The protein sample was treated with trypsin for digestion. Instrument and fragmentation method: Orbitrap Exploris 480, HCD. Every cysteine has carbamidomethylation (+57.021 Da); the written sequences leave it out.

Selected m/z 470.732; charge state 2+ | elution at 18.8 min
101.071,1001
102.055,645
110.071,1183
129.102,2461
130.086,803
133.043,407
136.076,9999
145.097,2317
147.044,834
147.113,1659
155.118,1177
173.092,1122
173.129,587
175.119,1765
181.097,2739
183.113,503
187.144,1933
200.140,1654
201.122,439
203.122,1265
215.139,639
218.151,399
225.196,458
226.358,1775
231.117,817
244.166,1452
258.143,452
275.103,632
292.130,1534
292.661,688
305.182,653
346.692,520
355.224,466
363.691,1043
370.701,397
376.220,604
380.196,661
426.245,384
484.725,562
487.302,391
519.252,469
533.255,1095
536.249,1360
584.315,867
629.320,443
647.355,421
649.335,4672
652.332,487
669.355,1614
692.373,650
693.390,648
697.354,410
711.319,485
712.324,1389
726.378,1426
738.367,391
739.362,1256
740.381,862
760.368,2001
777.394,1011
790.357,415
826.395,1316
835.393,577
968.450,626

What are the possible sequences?
YQLCASAK, almost certain, 99%

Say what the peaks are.
y1 (147.11); y2 (218.15); y3 (305.18); y4 (376.22); y5 (536.25); y6 (649.34); y7 (777.39); b2 (292.13); y1-H2O (129.10); y1-NH3 (130.09); y2-H2O (200.14); y2-NH3 (201.12); y7-NH3 (760.37); y7-H2O^2+ (380.20); b2-NH3 (275.10); Q immonium (101.07); C(cam) immonium (133.04); Y immonium (136.08)

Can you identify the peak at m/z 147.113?
m/z 147.113 is labelled y1, which refers to the last residue (K), charge 1+.

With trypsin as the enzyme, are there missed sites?
None were missed.

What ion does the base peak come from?
That's Y immonium at m/z 136.076, in other words the immonium ion of tyrosine.